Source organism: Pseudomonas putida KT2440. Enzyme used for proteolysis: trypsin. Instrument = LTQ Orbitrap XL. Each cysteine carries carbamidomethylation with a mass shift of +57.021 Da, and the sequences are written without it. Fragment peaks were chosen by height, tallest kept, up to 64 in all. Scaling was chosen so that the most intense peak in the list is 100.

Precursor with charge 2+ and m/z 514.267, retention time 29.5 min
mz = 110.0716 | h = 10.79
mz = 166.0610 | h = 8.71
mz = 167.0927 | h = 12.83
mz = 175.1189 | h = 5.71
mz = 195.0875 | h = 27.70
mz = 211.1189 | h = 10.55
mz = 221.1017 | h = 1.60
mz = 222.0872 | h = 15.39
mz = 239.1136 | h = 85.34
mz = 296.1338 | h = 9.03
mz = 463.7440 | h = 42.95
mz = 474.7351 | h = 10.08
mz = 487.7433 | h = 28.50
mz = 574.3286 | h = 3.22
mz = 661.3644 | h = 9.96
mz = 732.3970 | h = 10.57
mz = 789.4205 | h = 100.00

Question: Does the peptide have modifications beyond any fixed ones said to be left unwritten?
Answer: No, none to report.

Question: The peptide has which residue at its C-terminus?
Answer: R (arginine).

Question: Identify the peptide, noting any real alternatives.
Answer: THGASGLTQR
Confidence: 99%

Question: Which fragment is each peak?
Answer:
- H immonium, 110.0716
- HG-CO internal, 167.0927
- y1+, 175.1189
- HG internal, 195.0875
- a2+, 211.1189
- b2-H2O+, 221.1017
- b2+, 239.1136
- b3+, 296.1338
- y9++, 463.7440
- y5+, 574.3286
- y6+, 661.3644
- y7+, 732.3970
- y8+, 789.4205

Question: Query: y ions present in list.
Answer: y1, y5, y6, y7, y8 and y9.

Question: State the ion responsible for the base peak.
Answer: Ion y8+ is the peak at m/z 789.4205: the last 8 residues (GASGLTQR), charge 1+.

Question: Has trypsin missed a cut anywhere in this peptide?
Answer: The peptide contains none.